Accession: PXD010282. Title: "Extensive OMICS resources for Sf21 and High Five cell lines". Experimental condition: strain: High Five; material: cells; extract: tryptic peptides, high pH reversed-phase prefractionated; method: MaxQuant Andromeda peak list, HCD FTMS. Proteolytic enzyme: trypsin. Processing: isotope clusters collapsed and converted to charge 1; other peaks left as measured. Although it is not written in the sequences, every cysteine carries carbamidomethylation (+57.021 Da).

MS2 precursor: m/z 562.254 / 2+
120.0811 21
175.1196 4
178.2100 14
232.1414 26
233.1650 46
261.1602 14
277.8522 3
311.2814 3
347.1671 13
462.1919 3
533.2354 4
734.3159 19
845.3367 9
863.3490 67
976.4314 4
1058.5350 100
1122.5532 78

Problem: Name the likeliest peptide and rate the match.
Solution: {"FIESNADN[+0.9840]GR": 0.99}

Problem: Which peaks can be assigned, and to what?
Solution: 120.0811: Imm-F; 175.1196: y1; 232.1414: y2; 233.1650: a2; 261.1602: b2; 347.1671: y3; 462.1919: y4; 533.2354: y5; 734.3159: y7; 845.3367: y8-H2O; 863.3490: y8; 976.4314: y9

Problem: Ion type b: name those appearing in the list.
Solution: b2.

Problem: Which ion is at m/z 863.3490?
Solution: Peak at m/z 863.3490, assigned y8: the last 8 residues (ESNADNGR), charge 1+.

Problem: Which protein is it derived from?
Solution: SFRICE_000617 (SFRICE_000617, A0A2H1V105, Spodoptera frugiperda), residues 1038 to 1047 (other genes whose proteins hold it: 3).